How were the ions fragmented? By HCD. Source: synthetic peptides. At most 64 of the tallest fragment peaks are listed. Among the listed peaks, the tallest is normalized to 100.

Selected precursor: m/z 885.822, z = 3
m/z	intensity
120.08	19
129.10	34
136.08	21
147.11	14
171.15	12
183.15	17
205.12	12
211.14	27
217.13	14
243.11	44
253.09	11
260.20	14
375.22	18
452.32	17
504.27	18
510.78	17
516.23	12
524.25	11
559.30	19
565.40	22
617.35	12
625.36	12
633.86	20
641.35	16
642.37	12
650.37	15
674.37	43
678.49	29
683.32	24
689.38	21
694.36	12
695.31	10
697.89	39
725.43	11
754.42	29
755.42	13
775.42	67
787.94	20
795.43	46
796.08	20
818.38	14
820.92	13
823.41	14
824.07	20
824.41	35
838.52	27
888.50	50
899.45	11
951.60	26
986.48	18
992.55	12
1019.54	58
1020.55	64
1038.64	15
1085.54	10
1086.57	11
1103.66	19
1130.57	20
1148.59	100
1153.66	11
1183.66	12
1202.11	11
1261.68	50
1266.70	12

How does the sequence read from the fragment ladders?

Precursor record: m/z 885.822 | charge 3+ | neutral mass 2654.444 Da.

Beginning at water plus a proton (19.018), read the y ions from the C-terminus:
y1 147.11: +128.09 = K
y2 260.20: +113.09 = L/I
y3 375.22: +115.02 = D
y4 504.27: +129.05 = E
y5 617.35: +113.08 = L/I
y6 674.37: +57.02 = G
y7 775.42: +101.05 = T
y8 888.50: +113.08 = L/I
y9 1019.54: +131.04 = M
y10 1148.59: +129.05 = E
y11 1261.68: +113.09 = L/I
Delta mass, final y ion to intact peptide (MH+): 1393.77 = a gap (residues unknown)

b-ion series, N-terminus onward, starting at 1.007 (a proton):
b2 211.14: +210.13 = a gap (could be L/I + P, in either order)
b4 452.32: +241.18 = a gap (could be K + L/I, in either order)
b5 565.40: +113.08 = L/I
b6 678.49: +113.09 = L/I
b7 838.52: +160.03 = C(+57.02)
b8 951.60: +113.08 = L/I
b9 1038.64: +87.04 = S

The complement of y 1261.68 lies 356.14 from b 1038.64: a gap (residues unknown)

So far the sequence reads <gap 210.13><gap 241.18>LLC(cam)LS<gap 356.14>LEMLTGLEDLK, with masses in place of the unread parts. L is written for L/I.

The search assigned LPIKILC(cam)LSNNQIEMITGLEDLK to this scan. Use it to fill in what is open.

210.13: LP, 210.137 by calculation
241.18: IK, 241.179 by calculation
356.14: NNQ, 356.144 by calculation
Its calculated mass is 2654.439 Da, and the precursor gives 2654.444.

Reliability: almost certain
Identified fragments: [(129.10, "y1-H2O"), (147.11, "y1"), (183.15, "a2"), (211.14, "b2"), (260.20, "y2"), (375.22, "y3"), (452.32, "b4"), (504.27, "y4"), (565.40, "b5"), (617.35, "y5"), (625.36, "b11-NH3++"), (633.86, "b11++"), (674.37, "y6"), (678.49, "b6"), (689.38, "b12-NH3++"), (697.89, "b12++"), (775.42, "y7"), (838.52, "b7"), (888.50, "y8"), (951.60, "b8"), (1019.54, "y9"), (1020.55, "y9 isotope"), (1038.64, "b9"), (1130.57, "y10-H2O"), (1148.59, "y10"), (1261.68, "y11")]